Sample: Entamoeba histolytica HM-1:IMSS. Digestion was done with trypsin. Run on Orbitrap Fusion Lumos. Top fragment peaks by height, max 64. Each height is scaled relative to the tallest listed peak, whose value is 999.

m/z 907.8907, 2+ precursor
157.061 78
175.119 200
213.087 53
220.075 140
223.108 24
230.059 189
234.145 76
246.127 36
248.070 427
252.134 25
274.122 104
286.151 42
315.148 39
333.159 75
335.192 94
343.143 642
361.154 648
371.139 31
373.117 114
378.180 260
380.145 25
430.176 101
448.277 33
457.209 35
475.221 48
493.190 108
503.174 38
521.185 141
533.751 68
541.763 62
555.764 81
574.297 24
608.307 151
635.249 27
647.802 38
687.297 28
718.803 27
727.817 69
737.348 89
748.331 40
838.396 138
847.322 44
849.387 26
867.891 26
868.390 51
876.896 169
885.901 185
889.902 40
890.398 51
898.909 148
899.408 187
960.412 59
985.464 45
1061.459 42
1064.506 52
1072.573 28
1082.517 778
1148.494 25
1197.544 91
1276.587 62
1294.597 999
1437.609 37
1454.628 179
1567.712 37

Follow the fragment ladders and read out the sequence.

Since the precursor at m/z 907.8907 has charge 2+, its neutral mass is 1813.767 Da.

y series, read from the C-terminus, starting from water plus a proton (19.018):
y2 234.145: +215.127 = a gap that may be K + S (this step gives no order)
y3 335.192: +101.047 = T
y4 448.277: +113.085 = L/I
y5 608.307: +160.030 = C(+57.02)
y6 737.348: +129.041 = E
y7 838.396: +101.048 = T
y8 985.464: +147.068 = F
y9 1082.517: +97.053 = P
y10 1197.544: +115.027 = D
y11 1294.597: +97.053 = P
y12 1454.628: +160.031 = C(+57.02)
y13 1567.712: +113.084 = L/I
Intact peptide (MH+) less the final y ion: 247.06 = a gap that may be C(+57.02) + S (this step gives no order)

Take a proton (1.007) as the start and read the b series from the N-terminus:
b2 248.070: +247.063 = a gap that may be C(+57.02) + S (this step gives no order)
b3 361.154: +113.084 = L/I
b4 521.185: +160.031 = C(+57.02)

From these steps alone: [gap 247.063]LC[+57.0215]PDPFTEC[+57.0215]LT[gap 215.127]. Mass does not tell L from I, so L stands for either.

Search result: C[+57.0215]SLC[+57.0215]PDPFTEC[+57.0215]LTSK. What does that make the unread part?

247.063 = C[+57.0215]S (calculated 247.063)
215.127 = SK (calculated 215.127)
Its calculated mass is 1813.768 Da, and the precursor gives 1813.767.

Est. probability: 99%
Fragment annotation: 1294.597 = y11 | 1082.517 = y9 | 361.154 = b3 | 343.143 = b3-H2O | 248.070 = b2 | 230.059 = b2-H2O | 1454.628 = y12 | 608.307 = y5 | 521.185 = b4 | 220.075 = a2 | 838.396 = y7 | 373.117 = internal C[+57.0215]PD | 493.190 = a4 | 274.122 = internal LC[+57.0215] | 335.192 = y3 | 1197.544 = y10 | 737.348 = y6 | 234.145 = y2 | 333.159 = a3 | 727.817 = y12²⁺ | 541.763 = y9²⁺ | 1276.587 = y11-H2O | 213.087 = internal PD | 1064.506 = y9-H2O | 475.221 = internal PFTE | 985.464 = y8 | 748.331 = internal PFTEC[+57.0215]L | 647.802 = y11²⁺ | 503.174 = b4-H2O | 1437.609 = y12-NH3 | 1567.712 = y13 | 246.127 = internal LC[+57.0215]-CO | 457.209 = internal PDPF | 448.277 = y4 | 687.297 = internal PDPFTE | 635.249 = internal PFTEC[+57.0215]